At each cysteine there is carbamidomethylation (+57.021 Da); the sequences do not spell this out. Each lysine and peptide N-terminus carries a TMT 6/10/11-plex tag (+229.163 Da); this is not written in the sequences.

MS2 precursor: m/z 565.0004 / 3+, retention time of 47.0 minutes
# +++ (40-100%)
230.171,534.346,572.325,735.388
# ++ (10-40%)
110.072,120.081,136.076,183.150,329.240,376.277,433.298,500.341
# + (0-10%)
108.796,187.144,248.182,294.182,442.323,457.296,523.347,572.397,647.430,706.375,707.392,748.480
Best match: VQDYPLTITGK
Posterior probability: 99%
Modifications: only the fixed ones
Precursor mass error: -4.1 ppm
Bond coverage: 9 of 10
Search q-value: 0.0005
From protein: Medium-chain acyl-CoA ligase ACSF2, mitochondrial (acsf2, Q0P4F7)
Protein positions: 580-590
Neutral mass: 1691.979 Da
Assigned peaks: 572.325 is b3; 230.171 is cleaved tag; 735.388 is b4; 534.346 is y3; 433.298 is y2; 136.076 is Imm-Y; 376.277 is y1; 329.240 is b1; 707.392 is a4; 457.296 is b2; 748.480 is y5; 647.430 is y4

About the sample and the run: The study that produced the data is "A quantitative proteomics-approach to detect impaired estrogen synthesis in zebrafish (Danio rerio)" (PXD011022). The sample analysed here came from Danio rerio. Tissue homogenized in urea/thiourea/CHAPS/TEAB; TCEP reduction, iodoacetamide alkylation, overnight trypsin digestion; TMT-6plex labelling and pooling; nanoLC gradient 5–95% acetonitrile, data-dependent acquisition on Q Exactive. Cleavage enzyme: trypsin. Source instrument: Q Exactive.